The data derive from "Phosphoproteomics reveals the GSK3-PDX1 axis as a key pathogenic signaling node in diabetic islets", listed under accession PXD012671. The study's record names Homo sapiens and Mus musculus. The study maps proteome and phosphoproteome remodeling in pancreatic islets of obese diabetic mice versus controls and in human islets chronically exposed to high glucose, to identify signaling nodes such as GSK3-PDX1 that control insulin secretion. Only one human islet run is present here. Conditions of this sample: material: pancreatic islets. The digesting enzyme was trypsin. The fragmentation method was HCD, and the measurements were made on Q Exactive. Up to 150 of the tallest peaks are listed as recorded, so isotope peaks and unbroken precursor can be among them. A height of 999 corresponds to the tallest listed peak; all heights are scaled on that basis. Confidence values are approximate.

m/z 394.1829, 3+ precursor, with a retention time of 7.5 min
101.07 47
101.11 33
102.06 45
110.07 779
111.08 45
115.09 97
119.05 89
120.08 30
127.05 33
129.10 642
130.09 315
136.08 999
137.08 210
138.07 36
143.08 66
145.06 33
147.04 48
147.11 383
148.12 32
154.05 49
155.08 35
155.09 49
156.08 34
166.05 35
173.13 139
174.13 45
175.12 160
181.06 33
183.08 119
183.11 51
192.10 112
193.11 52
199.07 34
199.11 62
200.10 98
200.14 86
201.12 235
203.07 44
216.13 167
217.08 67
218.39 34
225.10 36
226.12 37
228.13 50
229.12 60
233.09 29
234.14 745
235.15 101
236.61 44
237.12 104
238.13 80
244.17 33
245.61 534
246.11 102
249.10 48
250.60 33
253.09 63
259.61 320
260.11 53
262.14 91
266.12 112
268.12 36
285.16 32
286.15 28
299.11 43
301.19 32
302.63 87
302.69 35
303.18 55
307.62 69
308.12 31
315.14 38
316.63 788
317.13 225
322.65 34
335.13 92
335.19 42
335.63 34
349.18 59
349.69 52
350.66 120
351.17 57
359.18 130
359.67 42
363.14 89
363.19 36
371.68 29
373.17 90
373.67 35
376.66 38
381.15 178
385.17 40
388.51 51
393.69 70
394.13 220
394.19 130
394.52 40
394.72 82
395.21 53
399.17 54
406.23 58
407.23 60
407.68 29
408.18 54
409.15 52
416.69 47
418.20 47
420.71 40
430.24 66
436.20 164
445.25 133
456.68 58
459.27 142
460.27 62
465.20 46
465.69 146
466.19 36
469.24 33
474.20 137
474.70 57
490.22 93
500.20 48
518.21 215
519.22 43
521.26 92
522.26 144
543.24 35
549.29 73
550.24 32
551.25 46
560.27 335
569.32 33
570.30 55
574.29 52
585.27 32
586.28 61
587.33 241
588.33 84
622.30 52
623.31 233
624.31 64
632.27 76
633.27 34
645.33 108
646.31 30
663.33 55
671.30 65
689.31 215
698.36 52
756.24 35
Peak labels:
* 147.11 = y1
* 234.14 = y2
* 436.20 = y4
* 549.29 = y5
* 663.33 = y6
* 266.12 = b2
* 381.15 = b3
* 518.21 = b4
* 259.61 = b4++
* 316.63 = b5++
* 373.17 = b6++
* 416.69 = b7++
* 474.20 = b8++
* 129.10 = y1-H2O
* 130.09 = y1-NH3
* 216.13 = y2-H2O
* 418.20 = y4-H2O
* 249.10 = b2-NH3
* 363.14 = b3-H2O
* 500.20 = b4-H2O
* 250.60 = b4-H2O++
* 307.62 = b5-H2O++
* 308.12 = b5-NH3++
* 407.68 = b7-H2O++
* 408.18 = b7-NH3++
* 465.20 = b8-H2O++
* 465.69 = b8-NH3++
* 490.22 = a4
* 388.51 = precursor-NH3+++
* 394.19 = precursor+++
* 173.13 = int(LS-CO)
* 183.11 = int(LS-H2O)
* 200.14 = int(NL-CO)
* 201.12 = int(LS)
* 203.07 = int(SD)
* 225.10 = int(DH-CO)
* 228.13 = int(NL)
* 253.09 = int(DH)
* 101.07 = immonium Q
* 101.11 = immonium K
* 110.07 = immonium H
* 111.08 = immonium H isotope
* 148.12 = y1 isotope
* 174.13 = int(LS-CO) isotope
* 235.15 = y2 isotope
* 260.11 = b4++ isotope
* 317.13 = b5++ isotope
* 373.67 = b6++ isotope
* 394.52 = precursor+++ isotope
* 466.19 = b8-NH3++ isotope
* 474.70 = b8++ isotope
* 519.22 = b4 isotope
Best candidate: HQDHNLSDSK
Match confidence: 0.99
Matched intensity: 48%; Cleavages seen: 8 of 9; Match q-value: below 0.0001; Species: Homo sapiens; Precursor neutral mass: 1179.527 Da; Stretches of unproven order: H1-Q2